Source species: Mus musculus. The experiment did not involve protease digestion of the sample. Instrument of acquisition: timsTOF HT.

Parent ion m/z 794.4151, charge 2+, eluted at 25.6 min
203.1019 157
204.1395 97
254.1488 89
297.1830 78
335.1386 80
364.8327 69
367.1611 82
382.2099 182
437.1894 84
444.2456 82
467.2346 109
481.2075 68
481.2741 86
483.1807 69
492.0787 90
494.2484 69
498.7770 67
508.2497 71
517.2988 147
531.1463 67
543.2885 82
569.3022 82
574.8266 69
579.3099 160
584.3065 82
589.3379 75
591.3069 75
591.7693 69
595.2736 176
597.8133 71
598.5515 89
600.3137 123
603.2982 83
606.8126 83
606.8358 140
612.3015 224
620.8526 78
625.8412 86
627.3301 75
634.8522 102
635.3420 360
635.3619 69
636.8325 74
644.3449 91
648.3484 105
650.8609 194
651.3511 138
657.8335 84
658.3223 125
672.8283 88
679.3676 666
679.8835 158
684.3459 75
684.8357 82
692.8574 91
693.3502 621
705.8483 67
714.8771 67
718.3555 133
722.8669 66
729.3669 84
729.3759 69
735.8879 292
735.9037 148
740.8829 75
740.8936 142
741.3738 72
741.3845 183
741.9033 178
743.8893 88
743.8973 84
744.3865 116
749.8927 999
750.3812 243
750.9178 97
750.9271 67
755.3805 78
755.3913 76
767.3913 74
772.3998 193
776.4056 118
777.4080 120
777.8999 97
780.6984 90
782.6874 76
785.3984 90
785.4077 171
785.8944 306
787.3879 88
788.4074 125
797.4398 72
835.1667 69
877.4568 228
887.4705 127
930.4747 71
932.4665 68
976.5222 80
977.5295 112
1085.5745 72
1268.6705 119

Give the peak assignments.
517.2988 = y5; 776.4056 = y7 +RC; 877.4568 = y8 +T; 976.5222 = y9 +V; 650.8609 = y12++ +PNL; 679.3676 = y13++ +G; 743.8893 = y14++ +E; 612.3015 = b6; 600.3137 = b11++; 657.8335 = b12++ +D; 693.3502 = b13++ +A; 749.8927 = b14++ +L; 367.1611 = b4-H2O; 481.2075 = b5-H2O; 595.2736 = b6-NH3; 591.3069 = b11-H2O++; 684.3459 = b13-H2O++; 684.8357 = b13-NH3++; 740.8829 = b14-H2O++; 741.3738 = b14-NH3++; 203.1019 = a2; 584.3065 = a6; 785.4077 = prec-H2O++; 785.8944 = prec-NH3++; 382.2099 = int GPNL; 744.3865 = y14++ isotope

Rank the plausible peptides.
- TEGPNLVTRCKDALA - confident, 99%

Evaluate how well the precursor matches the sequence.
The m/z should be 794.4116 in theory, so the error is +4.4 ppm.

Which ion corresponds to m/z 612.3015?
You are looking at b6 at m/z 612.3015, which corresponds to the first 6 residues (TEGPNL), charge 1+.

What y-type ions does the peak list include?
y5, y7, y8, y9, y12, y13 and y14.

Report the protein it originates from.
Albumin (Alb, P07724), residues 594 to 608.